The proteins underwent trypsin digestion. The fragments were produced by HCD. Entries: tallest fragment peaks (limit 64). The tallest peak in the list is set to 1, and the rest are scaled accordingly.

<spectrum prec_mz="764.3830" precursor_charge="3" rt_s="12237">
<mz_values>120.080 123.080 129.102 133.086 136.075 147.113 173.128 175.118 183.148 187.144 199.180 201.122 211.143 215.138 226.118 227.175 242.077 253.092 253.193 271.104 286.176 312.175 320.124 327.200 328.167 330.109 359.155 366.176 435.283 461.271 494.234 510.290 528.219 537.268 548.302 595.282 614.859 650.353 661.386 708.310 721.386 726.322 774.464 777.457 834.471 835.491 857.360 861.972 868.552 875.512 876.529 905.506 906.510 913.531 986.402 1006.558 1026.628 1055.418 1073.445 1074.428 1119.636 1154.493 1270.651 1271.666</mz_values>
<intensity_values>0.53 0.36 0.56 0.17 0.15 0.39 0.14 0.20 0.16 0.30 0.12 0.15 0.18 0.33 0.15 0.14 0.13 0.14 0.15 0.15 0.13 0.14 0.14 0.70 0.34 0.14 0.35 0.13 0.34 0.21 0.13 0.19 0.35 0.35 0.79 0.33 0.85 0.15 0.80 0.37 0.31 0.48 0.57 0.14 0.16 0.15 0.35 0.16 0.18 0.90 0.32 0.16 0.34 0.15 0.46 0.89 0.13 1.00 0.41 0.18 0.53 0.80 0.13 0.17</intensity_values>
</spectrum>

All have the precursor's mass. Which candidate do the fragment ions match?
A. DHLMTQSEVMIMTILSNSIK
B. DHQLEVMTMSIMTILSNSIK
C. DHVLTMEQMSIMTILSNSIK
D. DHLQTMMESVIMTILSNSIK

D (DHLQTMMESVIMTILSNSIK).

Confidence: 99%
Matched peaks: y1 147.113, y4 461.271, y5 548.302, y6 661.386, y7 774.464, y8 875.512, y9 1006.558, y10 1119.636, b2 253.092, b3 366.176, b4 494.234, b5 595.282, b6 726.322, b7 857.360, b8 986.402, b9 1073.445, y1-H2O 129.102, b6-H2O 708.310, b9-H2O 1055.418, b9-H2O^2 528.219, b10-H2O 1154.493, int LS-CO 173.128, int TI-CO 187.144, int IL-CO 199.180, int LS 201.122, int TI 215.138, int IL 227.175